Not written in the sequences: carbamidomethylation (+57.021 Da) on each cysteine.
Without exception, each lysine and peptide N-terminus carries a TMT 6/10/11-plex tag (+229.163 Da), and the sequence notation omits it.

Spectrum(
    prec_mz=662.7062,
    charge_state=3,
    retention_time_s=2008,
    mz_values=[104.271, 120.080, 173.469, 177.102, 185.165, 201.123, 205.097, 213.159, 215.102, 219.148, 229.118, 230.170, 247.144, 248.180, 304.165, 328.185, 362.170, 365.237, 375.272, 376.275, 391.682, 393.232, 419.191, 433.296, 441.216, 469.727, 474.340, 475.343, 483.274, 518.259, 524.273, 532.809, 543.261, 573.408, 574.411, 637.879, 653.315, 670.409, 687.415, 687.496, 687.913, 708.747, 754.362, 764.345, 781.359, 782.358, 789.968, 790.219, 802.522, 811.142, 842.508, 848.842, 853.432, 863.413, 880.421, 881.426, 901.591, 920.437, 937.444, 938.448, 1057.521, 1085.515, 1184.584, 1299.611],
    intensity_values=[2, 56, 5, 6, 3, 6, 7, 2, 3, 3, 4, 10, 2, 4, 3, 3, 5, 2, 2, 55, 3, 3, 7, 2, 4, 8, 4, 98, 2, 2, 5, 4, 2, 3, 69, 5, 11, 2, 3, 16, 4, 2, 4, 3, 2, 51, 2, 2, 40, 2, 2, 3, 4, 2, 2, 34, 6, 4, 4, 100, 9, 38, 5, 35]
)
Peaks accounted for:
| m/z | ion |
|---|---|
| 376.275 | y1 +K |
| 475.343 | y2 +V |
| 574.411 | y3 +V |
| 687.496 | y4 +I |
| 802.522 | y5 +D |
| 901.591 | y6 +V |
| 393.232 | b1 +Y |
| 524.273 | b2 +M |
| 653.315 | b3 +E |
| 782.358 | b4 +E |
| 881.426 | b5 +V |
| 938.448 | b6 +G |
| 1085.515 | b7 +F |
| 1184.584 | b8 +V |
| 1299.611 | b9 +D |
| 764.345 | b4-18 |
| 863.413 | b5-18 |
| 920.437 | b6-18 |
| 365.237 | a1 |
| 754.362 | a4 |
| 853.432 | a5 |
| 1057.521 | a7 |
| 177.102 | internal-GF-28 |
| 185.165 | internal-IV-28 |
| 201.123 | internal-EV-28 |
| 205.097 | internal-GF |
| 213.159 | internal-IV |
| 215.102 | internal-VD |
| 219.148 | internal-FV-28 |
| 229.118 | internal-EV |
| 247.144 | internal-FV |
| 304.165 | internal-VGF |
| 328.185 | internal-VDI |
| 362.170 | internal-FVD |
| 419.191 | internal-GFVD |
| 120.080 | imm. F |
| 230.170 | cleaved tag |
Candidate: YMEEVGFVDIVVK
P(correct): 99%
Precursor error: +0.9 ppm | Share of listed intensity explained: 90% | Bonds covered: 12 of 12 | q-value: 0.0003 | Protein's organism: Chaetomium thermophilum

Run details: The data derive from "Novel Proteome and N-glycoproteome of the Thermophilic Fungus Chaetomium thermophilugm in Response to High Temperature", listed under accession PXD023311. In terms of species, the sample is from Thermochaetoides thermophila. Experimental condition: strain: CGMCC 3.17990; material: mycelium; medium: CCM medium; time: 3 days growth; temperature: 30, 50 and 55 °C mixed in one TMT set; fraction: 18. enzyme=trypsin. Run on Q Exactive Plus, fragmented with HCD.